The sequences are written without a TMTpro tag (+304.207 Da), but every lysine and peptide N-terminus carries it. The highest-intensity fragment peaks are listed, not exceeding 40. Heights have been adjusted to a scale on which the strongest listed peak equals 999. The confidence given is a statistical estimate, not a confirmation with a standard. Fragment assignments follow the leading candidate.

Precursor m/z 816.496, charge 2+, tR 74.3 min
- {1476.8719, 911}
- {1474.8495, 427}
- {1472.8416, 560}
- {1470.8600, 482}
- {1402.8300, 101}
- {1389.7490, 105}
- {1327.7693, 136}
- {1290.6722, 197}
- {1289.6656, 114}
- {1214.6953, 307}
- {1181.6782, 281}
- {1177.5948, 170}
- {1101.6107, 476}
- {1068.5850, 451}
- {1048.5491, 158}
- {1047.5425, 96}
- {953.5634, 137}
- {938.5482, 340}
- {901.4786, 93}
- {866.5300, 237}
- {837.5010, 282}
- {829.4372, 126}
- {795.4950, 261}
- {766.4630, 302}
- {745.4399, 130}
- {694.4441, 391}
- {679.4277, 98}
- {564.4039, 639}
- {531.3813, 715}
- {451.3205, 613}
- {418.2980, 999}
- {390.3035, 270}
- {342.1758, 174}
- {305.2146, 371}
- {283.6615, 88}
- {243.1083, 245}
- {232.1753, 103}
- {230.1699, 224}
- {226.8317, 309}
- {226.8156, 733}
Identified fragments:
- 451.3205: y1 +K
- 564.4039: y2 +L
- 679.4277: y3 +D
- 766.4630: y4 +S
- 837.5010: y5 +A
- 938.5482: y6 +T
- 1101.6107: y7 +Y
- 1214.6953: y8 +I
- 418.2980: b1 +L
- 531.3813: b2 +I
- 694.4441: b3 +Y
- 795.4950: b4 +T
- 866.5300: b5 +A
- 953.5634: b6 +S
- 1068.5850: b7 +D
- 1181.6782: b8 +L
- 390.3035: a1
- 305.2146: cleaved tag
Top candidate: LIYTASDLK - 0.99
Theoretical neutral mass: 1630.9791 Da; Share of listed intensity explained: 56%; Cleavages seen: 8 of 8; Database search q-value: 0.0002; Neutral mass: 1630.977 Da; Stretches of unproven order: none

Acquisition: Digestion enzyme: trypsin. MS used: Orbitrap Fusion Lumos.